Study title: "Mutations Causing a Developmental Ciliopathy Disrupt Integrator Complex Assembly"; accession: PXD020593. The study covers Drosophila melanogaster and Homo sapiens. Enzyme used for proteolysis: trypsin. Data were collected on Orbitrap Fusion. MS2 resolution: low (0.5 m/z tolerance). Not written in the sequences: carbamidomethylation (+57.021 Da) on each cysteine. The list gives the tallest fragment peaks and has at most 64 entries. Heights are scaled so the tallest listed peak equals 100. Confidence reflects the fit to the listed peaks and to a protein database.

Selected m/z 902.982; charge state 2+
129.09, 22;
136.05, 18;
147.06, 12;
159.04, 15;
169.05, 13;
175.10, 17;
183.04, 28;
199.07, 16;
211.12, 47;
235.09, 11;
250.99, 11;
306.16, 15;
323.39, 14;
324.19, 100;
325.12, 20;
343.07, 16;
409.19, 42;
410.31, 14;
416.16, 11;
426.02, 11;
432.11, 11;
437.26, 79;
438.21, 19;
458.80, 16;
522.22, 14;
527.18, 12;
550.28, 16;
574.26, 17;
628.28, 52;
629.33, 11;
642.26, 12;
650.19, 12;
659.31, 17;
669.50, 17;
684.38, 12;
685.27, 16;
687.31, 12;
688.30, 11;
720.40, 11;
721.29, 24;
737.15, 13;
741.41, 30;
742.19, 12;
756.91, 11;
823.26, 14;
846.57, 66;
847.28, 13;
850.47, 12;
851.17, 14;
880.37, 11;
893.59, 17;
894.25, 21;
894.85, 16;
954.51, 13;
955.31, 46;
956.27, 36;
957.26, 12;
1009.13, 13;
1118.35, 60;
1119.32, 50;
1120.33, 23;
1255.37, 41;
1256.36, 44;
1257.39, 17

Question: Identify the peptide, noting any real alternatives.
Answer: IPLLIHYSFASMWAR
Reliability: 99%
Other candidates: nothing close

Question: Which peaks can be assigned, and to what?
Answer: 324.19: b3+, 437.26: b4+, 846.57: y14++, 1118.35: y9+, 628.28: y10++, 1119.32: y9+ isotope, 211.12: b2+, 955.31: y8+, 1255.37: y10+, 741.41: y12++, 183.04: a2+, 721.29: y6+, 438.21: b4+ isotope, 136.05: imm. Y, 175.10: y1+, 550.28: b5+, 159.04: imm. W, 306.16: b3-H2O+, 650.19: y5+, 850.47: b7+, 687.31: b6+ or b12++, 432.11: y3+

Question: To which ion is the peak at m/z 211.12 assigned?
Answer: The signal at m/z 211.12 is annotated b2+: the first 2 residues (IP), charge 1+.

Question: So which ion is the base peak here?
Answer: m/z 324.19: b3+, the first 3 residues (IPL), charge 1+.

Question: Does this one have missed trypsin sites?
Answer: No missed cleavages.

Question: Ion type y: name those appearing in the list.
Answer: y1, y3, y5, y6, y8, y9, y10, y12 and y14.